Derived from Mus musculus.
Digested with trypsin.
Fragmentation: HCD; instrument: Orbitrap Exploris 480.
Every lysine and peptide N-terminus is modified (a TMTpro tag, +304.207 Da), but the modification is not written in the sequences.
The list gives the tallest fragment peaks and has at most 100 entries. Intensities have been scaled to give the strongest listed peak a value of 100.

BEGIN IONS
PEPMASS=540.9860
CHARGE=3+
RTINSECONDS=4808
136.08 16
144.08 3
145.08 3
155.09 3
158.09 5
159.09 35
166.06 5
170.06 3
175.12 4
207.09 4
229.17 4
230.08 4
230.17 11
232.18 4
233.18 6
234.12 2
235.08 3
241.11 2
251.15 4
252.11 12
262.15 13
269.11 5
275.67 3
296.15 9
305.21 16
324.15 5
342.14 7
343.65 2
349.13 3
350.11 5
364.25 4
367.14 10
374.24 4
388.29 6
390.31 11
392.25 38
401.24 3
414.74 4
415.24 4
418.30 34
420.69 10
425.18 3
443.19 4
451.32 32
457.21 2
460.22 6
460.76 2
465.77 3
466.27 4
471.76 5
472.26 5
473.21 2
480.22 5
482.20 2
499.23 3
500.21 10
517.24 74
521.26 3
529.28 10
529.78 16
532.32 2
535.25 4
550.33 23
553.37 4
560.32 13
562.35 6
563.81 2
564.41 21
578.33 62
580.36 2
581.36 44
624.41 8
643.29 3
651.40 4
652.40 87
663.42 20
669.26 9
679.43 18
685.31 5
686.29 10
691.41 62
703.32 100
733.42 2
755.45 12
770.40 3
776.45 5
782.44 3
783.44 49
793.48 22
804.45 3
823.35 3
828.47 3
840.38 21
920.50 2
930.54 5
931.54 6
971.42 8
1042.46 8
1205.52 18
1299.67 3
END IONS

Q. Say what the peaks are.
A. 451.32 y1, 564.41 y2, 679.43 y3, 793.48 y4, 930.54 y5, 465.77 y5^2, 392.25 b1, 578.33 b2, 691.41 b3, 828.47 b4, 414.74 b4^2, 471.76 b5^2, 529.28 b6^2, 776.45 y4-NH3, 560.32 b2-H2O, 364.25 a1, 550.33 a2, 663.42 a3, 367.14 int HND, 480.22 int LHND, 159.09 imm. W, 305.21 whole tag, 472.26 b5^2+i

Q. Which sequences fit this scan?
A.
1. SWLHNDLK, 99%

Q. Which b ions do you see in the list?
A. b1, b2, b3, b4, b5 and b6.

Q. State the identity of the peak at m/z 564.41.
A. The ion observed at m/z 564.41 is y2. It represents the last 2 residues (LK), charge 1+.

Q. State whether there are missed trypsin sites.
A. Count: 0.